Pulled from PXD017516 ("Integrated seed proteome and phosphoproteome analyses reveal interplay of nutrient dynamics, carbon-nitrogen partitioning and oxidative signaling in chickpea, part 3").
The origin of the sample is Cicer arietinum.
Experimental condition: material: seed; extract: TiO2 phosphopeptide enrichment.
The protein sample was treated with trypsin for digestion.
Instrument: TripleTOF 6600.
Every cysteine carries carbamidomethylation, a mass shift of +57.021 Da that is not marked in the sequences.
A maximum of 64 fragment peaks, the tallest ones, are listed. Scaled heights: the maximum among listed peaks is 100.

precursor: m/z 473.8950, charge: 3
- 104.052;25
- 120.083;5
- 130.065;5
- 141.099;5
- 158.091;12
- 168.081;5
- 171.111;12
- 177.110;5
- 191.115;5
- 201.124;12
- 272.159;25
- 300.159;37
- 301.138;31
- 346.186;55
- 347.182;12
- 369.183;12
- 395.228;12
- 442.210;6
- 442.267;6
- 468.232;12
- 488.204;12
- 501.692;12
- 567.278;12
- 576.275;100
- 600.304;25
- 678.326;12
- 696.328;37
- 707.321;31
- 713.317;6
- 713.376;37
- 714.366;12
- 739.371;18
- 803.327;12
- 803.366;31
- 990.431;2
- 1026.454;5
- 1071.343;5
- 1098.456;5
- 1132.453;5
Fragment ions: [(346.186, "y3 +GNR"), (576.275, "y5 +TE"), (707.321, "y6 +M"), (171.111, "b2 +LG"), (300.159, "b3 +E"), (713.376, "b6 +IWN"), (158.091, "y1-NH3"), (803.366, "y7-H2O"), (990.431, "y8-NH3"), (395.228, "b4-H2O"), (696.328, "b6-NH3"), (272.159, "a3"), (468.232, "parent-NH3^3"), (104.052, "M immonium")]
Assignment: LGEIWNMTEGNR
Assignment confidence: 90%
PTMs: none; Monoisotopic mass: 1418.6612 Da; Explained intensity: 63%; Backbone bonds with an ion: 5 of 11; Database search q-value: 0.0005; Source protein: Peroxygenase isoform X1 (LOC101510360, A0A1S2XXQ4); Residues: 170-181; Organism: Cicer arietinum; Observed mass: 1418.663 Da; Stretches of unproven order: L1-G2, I4-N6, T8-E9, G10-R12